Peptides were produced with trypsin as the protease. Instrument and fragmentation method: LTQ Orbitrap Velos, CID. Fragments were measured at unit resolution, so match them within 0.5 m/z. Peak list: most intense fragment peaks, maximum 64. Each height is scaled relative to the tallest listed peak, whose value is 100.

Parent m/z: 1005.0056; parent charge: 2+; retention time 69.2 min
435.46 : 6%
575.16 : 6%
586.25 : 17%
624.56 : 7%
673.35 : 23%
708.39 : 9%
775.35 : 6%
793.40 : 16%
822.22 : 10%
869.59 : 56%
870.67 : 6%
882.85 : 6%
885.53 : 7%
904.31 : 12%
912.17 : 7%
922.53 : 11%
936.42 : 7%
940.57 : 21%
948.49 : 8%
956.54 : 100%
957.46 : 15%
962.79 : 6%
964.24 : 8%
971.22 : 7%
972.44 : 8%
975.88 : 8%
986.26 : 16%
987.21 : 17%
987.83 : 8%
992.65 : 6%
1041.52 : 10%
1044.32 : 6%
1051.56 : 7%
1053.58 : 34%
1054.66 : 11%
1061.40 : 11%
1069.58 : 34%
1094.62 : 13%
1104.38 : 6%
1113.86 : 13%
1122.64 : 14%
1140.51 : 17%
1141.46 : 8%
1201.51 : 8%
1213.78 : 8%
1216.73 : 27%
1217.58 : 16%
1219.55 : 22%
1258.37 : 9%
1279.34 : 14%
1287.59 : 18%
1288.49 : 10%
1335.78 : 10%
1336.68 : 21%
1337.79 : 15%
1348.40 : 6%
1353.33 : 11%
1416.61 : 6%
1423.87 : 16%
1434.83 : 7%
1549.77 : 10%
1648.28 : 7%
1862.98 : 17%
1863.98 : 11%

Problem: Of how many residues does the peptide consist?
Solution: Residues: 19.

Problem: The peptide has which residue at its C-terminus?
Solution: Lysine (K).

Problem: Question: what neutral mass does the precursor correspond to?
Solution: (m/z − 1.00728) × 2 = 2007.997 Da.

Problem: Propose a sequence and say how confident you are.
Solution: MTGVADFAFISPVSPQDVK - 99%

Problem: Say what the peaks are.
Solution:
mz,ion
956.54,y9+
869.59,y8+
1053.58,b10+
1069.58,y10+
1216.73,y11+
673.35,y6+
1219.55,b12-H2O+
1336.68,b13+
940.57,b9+
1287.59,y12+
1862.98,b18+
586.25,y5+
1140.51,b11+
1423.87,b14+
1217.58,y11+ isotope
793.40,b8+
957.46,y9+ isotope
1337.79,b13+ isotope
1122.64,b11-H2O+
1054.66,b10+ isotope
922.53,b9-H2O+
1863.98,b18+ isotope
1288.49,y12+ isotope
1549.77,y14+
1141.46,b11+ isotope
1434.83,y13+
1051.56,y10-H2O+
575.16,b6+
775.35,b8-H2O+
870.67,y8+ isotope

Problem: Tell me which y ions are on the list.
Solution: y5, y6, y8, y9, y10, y11, y12, y13 and y14.

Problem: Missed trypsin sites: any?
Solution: No, none.